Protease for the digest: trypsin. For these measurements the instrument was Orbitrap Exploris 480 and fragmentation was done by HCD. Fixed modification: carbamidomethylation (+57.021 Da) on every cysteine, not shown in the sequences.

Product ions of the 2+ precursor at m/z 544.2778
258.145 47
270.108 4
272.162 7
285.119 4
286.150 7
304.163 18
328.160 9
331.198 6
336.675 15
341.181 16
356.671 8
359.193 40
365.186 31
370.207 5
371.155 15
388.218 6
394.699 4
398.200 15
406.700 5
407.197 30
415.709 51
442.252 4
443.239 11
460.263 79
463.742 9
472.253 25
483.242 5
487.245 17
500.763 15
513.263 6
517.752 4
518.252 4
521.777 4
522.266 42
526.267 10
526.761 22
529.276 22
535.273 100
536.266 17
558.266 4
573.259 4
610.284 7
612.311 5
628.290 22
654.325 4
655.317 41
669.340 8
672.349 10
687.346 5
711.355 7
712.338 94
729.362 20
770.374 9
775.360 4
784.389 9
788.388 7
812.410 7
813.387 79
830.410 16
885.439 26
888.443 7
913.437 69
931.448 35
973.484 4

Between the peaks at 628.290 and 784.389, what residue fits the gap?
The gap comes to 156.099. The residue that fits is arginine (R), residue mass 156.101.

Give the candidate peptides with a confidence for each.
SGLTGPDRER
How sure: 99%
Other candidates: nothing close

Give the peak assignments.
y2 +ER (304.163), y3 +R (460.263), y5 +PD (672.349), y5(2+) (336.675), y6 +G (729.362), y6(2+) (365.186), y7 +T (830.410), y7(2+) (415.709), y8(2+) +L (472.253), y9(2+) +G (500.763), b3 +SGL (258.145), b4 +T (359.193), b6 +GP (513.263), b7 +D (628.290), b8 +R (784.389), b9 +E (913.437), y2-18 (286.150), y3-18 (442.252), y3-17 (443.239), y4-17 (558.266), y5-18 (654.325), y5-17 (655.317), y5-17(2+) (328.160), y6-18 (711.355), y6-17 (712.338), y6-17(2+) (356.671), y7-18 (812.410), y7-17 (813.387), y7-18(2+) (406.700), y7-17(2+) (407.197), y8-17(2+) (463.742), b4-18 (341.181), b5-18 (398.200), b7-18 (610.284), a4 (331.198), a9 (885.439), prec-18(2+) (535.273), internal GPD (270.108), internal GLT (272.162), internal TGPD (371.155)

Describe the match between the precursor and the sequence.
Using the theoretical m/z of 544.2782, one obtains an error of -0.7 ppm.

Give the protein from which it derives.
Uncharacterized protein (MXAN_2457, Q1D9J3), residues 30 to 39.

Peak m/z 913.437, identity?
m/z: 913.437 | Ion: b9 | Description: the first 9 residues (SGLTGPDRE), charge 1+